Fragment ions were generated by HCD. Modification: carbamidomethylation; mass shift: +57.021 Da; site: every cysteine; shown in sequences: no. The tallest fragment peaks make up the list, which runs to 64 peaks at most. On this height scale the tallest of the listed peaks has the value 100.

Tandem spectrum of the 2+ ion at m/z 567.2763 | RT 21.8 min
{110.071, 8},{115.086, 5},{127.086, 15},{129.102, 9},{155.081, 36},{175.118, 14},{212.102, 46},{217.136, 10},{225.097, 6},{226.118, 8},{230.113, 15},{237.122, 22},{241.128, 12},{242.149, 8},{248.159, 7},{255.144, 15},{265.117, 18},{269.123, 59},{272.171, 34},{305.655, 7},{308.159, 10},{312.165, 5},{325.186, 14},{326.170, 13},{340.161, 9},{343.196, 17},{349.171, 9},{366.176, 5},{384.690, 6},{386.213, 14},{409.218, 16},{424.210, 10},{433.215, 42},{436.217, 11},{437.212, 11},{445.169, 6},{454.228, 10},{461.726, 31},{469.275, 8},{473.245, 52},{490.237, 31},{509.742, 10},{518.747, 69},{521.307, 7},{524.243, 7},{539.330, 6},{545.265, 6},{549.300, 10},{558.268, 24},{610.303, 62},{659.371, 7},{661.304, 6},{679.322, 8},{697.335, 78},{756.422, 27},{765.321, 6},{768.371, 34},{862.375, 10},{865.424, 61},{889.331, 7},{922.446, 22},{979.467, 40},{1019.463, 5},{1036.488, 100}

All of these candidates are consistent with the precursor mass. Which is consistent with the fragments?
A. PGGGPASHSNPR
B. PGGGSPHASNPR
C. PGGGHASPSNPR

A (PGGGPASHSNPR). Matched b and y ions: 25 for A, 17 for B and 17 for C.

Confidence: very high, 99%
Fragment annotation: 110.071 = immonium H, 127.086 = a2, 155.081 = b2, 175.118 = y1, 212.102 = b3, 225.097 = SH internal, 226.118 = GPA internal, 241.128 = a4, 255.144 = y2-NH3, 269.123 = b4, 272.171 = y2, 349.171 = y6^2, 366.176 = b5, 384.690 = y7^2, 386.213 = y3, 409.218 = a6, 424.210 = y8-H2O^2, 433.215 = y8^2, 437.212 = b6, 461.726 = y9^2, 473.245 = y4, 490.237 = y10^2, 509.742 = y11-H2O^2, 518.747 = y11^2, 524.243 = b7, 558.268 = prec-H2O^2, 610.303 = y5, 661.304 = b8, 679.322 = y6-H2O, 697.335 = y6, 768.371 = y7, 862.375 = b10, 865.424 = y8, 922.446 = y9, 979.467 = y10, 1019.463 = y11-NH3, 1036.488 = y11